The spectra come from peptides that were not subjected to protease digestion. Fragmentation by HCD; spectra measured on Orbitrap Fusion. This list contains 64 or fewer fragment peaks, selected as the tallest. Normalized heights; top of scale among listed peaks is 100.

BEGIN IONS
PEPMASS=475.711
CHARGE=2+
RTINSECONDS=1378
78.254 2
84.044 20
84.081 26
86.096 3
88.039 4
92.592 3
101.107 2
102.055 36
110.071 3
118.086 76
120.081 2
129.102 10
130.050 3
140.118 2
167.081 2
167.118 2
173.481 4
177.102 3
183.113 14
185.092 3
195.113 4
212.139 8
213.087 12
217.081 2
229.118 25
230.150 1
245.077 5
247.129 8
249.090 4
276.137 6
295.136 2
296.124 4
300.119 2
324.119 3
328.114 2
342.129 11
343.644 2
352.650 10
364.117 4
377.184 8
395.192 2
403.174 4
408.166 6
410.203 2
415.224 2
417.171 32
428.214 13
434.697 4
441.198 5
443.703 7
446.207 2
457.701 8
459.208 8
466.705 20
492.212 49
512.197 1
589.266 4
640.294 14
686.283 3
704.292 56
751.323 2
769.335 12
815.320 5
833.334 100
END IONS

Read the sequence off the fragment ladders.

The precursor, m/z 475.711 with charge state 2+, has neutral mass 949.407 Da.

We read the y series from the C-terminus, starting from water plus a proton (19.018):
y1 118.086: +99.068 = V
y2 247.129: +129.043 = E
y4 459.208: +212.079 = a gap consistent with D + P
Remainder from the last y ion to MH+: 491.21 = a stretch that the mass alone does not identify

The b ions, taken from the N-terminus, build up from a proton (1.007):
b2 276.137: +275.130 = a gap consistent with F + Q, or K + M(+15.99)
b3 377.184: +101.047 = T
b4 492.212: +115.028 = D
b5 589.266: +97.054 = P
b6 704.292: +115.026 = D
b7 833.334: +129.042 = E
Remainder from the last b ion to MH+ minus water: 99.07 = V

The steps fix <275.130>TDPDEV, where a mass stands for residues that they leave open.

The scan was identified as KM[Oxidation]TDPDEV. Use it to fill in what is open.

- KM[Oxidation]: calculated 275.130, observed 275.130
Whole peptide: calculated 949.406 Da, measured 949.407.

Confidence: very strong, 99%
Matched peaks: {"y1": 118.086, "y2": 247.129, "y4": 459.208, "b2": 276.137, "b3": 377.184, "b4": 492.212, "b5": 589.266, "b5²⁺": 295.136, "b6": 704.292, "b6²⁺": 352.650, "b7": 833.334, "b7²⁺": 417.171, "y2-H2O": 229.118, "y4-H2O": 441.198, "b2-CH4SO": 212.139, "b4-CH4SO": 428.214, "b6-CH4SO": 640.294, "b6-H2O": 686.283, "b6-H2O²⁺": 343.644, "b7-CH4SO": 769.335, "b7-H2O": 815.320, "b7-H2O²⁺": 408.166, "a1": 101.107, "parent-H2O²⁺": 466.705, "internal-DP-CO": 185.092, "internal-DP": 213.087, "internal-TD": 217.081, "internal-DE": 245.077, "internal-M[Oxidation]T": 249.090, "internal-PDE-H2O": 324.119, "internal-DPD": 328.114, "internal-PDE": 342.129, "internal-M[Oxidation]TD": 364.117, "imm(E-H2O)": 84.044, "imm(K-NH3)": 84.081, "imm(D)": 88.039, "imm(E)": 102.055}